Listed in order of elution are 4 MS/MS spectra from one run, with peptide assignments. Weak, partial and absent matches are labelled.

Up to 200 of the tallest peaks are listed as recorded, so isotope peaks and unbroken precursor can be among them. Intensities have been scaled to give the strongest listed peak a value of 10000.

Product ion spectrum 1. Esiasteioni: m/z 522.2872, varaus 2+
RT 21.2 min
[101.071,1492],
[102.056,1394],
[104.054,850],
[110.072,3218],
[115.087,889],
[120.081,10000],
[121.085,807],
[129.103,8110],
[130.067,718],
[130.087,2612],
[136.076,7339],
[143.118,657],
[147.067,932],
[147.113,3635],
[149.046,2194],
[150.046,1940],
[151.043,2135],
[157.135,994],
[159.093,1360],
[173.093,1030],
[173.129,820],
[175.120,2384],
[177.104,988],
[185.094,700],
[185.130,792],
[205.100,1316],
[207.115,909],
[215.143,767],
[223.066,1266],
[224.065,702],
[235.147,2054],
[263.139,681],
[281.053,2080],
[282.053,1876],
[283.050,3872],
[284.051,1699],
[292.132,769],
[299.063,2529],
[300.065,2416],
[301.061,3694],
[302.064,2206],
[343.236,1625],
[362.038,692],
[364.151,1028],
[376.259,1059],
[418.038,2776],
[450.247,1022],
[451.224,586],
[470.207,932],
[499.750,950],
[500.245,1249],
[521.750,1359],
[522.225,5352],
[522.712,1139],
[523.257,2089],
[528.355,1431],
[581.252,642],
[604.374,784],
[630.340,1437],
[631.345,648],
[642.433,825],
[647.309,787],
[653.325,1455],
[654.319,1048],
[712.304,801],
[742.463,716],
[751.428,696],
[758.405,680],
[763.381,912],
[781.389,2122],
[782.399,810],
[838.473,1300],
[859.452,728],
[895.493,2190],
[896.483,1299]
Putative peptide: FGSFEVTKK as its M+1 isotope (prob. 0.99)
PTMs: none
Elemental formula: C49H75N11O14
Taxon: Saccharomyces cerevisiae
Residues whose order the peaks leave open: E5-V6, T7-K8
Peaks accounted for:
- Imm-F, 120.081
- y1-18, 129.103
- y1, 147.113
- y1-17, 130.087
- y8, 895.493
- Imm-E, 102.056
- b2, 205.100
- y7, 838.473
- y3, 376.259
- SFE internal, 364.151
- a2, 177.104
- Imm-F M+1, 121.085
- y5, 604.374
- b3, 292.132
- y6, 751.428

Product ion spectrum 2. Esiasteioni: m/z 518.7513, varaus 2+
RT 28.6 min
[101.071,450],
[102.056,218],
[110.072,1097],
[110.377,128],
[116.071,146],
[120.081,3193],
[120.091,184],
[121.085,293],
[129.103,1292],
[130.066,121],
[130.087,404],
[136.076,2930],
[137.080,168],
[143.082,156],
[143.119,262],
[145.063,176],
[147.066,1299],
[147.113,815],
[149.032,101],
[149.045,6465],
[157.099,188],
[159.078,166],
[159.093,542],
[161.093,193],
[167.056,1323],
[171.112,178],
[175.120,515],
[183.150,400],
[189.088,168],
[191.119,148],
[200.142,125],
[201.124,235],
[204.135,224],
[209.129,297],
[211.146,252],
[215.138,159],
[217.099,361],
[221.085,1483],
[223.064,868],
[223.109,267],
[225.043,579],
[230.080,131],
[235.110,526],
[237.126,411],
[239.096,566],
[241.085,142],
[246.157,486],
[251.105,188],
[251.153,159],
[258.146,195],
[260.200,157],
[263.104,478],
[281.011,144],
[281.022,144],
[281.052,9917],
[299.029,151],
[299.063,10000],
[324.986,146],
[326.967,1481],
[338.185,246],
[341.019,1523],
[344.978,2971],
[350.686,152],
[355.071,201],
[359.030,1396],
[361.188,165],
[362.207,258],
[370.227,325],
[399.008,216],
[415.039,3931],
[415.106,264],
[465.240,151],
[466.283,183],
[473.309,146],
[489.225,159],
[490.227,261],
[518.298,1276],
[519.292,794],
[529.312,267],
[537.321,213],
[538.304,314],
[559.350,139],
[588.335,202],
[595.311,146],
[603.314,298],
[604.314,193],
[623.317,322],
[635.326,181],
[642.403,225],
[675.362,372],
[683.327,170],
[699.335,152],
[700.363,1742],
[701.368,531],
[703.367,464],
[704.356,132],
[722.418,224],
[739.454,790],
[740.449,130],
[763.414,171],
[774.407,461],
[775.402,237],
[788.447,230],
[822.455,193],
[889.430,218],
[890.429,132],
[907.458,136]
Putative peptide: FDAN[+0.9840]DNVLK (prob. 0.90)
PTMs: deamidation on N4
Elemental formula: C45H69N11O17
Taxon: Saccharomyces cerevisiae
Residues whose order the peaks leave open: N6-V7
Peaks accounted for:
- Imm-F, 120.081
- y1-18, 129.103
- y1, 147.113
- a2, 235.110
- b2, 263.104
- y6, 703.367
- y7, 774.407
- y1-17, 130.087
- Imm-F M+1, 121.085
- y8, 889.430
- y5, 588.335
- y2, 260.200
- y4, 473.309
- y8 M+1, 890.429

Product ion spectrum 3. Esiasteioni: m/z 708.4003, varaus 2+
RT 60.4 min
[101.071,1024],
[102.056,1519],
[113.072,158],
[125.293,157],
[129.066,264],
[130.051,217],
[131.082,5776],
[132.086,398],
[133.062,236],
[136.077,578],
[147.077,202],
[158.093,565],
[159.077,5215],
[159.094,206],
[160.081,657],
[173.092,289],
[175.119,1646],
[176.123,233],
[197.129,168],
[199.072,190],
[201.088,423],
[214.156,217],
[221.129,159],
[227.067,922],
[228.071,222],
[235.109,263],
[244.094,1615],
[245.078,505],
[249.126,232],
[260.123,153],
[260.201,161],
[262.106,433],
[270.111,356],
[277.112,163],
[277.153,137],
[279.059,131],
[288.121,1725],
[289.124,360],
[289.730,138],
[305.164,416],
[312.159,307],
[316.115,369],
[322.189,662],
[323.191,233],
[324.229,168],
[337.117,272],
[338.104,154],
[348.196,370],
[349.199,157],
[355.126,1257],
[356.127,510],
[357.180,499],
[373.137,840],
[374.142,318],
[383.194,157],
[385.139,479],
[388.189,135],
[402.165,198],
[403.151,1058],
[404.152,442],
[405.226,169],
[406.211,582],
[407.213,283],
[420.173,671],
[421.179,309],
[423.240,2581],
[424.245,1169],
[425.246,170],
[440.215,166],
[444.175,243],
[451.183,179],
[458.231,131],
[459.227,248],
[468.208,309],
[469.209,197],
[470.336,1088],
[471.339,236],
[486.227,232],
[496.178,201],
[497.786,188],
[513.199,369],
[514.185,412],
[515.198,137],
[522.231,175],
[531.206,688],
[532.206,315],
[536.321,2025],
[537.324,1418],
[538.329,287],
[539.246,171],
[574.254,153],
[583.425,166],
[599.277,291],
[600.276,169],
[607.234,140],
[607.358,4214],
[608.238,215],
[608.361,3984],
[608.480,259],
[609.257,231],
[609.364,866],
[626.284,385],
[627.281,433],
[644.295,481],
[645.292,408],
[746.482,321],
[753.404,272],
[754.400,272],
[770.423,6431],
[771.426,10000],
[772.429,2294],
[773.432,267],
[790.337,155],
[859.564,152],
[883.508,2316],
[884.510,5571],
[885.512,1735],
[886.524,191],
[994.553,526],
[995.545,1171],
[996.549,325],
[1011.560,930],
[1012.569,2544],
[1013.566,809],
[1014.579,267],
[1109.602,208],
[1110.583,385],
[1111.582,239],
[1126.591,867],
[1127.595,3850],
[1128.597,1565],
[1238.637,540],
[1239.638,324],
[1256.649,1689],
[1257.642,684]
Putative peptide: TALHLSM[+15.9949]LIPFR as its M+1 isotope (prob. 0.25)
Peaks accounted for:
- b4, 423.240
- b5, 536.321
- y1, 175.119
- b5 M+1, 537.324
- b4 M+1, 424.245
- y2, 322.189
- y1-17, 158.093
- y2-17, 305.164
- b2, 173.092
- b5 M+2, 538.329
- y1 M+1, 176.123
- y2 M+1, 323.191
- b4 M+2, 425.246
- b4-18, 405.226

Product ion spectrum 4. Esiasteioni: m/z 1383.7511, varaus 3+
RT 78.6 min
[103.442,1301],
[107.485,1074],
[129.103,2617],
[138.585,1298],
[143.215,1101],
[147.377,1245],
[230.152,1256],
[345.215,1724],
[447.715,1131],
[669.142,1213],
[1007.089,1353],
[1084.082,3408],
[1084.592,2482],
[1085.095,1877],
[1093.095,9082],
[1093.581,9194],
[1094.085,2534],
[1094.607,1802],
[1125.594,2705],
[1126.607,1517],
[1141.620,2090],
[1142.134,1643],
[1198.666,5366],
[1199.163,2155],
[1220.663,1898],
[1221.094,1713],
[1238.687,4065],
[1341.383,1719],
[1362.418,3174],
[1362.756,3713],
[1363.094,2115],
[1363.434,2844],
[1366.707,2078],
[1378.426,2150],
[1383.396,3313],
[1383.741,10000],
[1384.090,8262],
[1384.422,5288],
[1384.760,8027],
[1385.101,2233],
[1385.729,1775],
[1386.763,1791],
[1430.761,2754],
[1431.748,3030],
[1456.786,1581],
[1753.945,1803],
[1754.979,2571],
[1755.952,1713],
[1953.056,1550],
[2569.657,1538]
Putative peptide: ERLPGISETAAIFAGVDVTKEPIPIIPTVHYNM[+15.9949]GGIPTK as its M+1 isotope (prob. 0.60)
Peaks accounted for:
- b21(2+), 1093.095
- b12, 1238.687
- b21-18(2+), 1084.082
- b11, 1125.594
- y1-18, 129.103
- b21-18(2+) M+1, 1084.592
- b22(2+), 1141.620
- b12-18, 1220.663
- b21-18(2+) M+2, 1085.095
- y16, 1753.945
- b13, 1385.729
- y3, 345.215
- b14, 1456.786
- b11 M+1, 1126.607
- y2-18, 230.152

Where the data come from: Species sampled: Saccharomyces cerevisiae. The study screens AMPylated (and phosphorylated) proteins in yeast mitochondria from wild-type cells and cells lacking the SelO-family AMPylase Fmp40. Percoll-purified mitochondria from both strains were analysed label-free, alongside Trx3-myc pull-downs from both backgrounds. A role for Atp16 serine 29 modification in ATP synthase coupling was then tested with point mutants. Recorded for this sample: material: mitochondria; genotype: fmp40 deletion; method: Orbitrap Exploris 480, DDA positive mode. Digestion protease: trypsin. Fragmentation mode: HCD.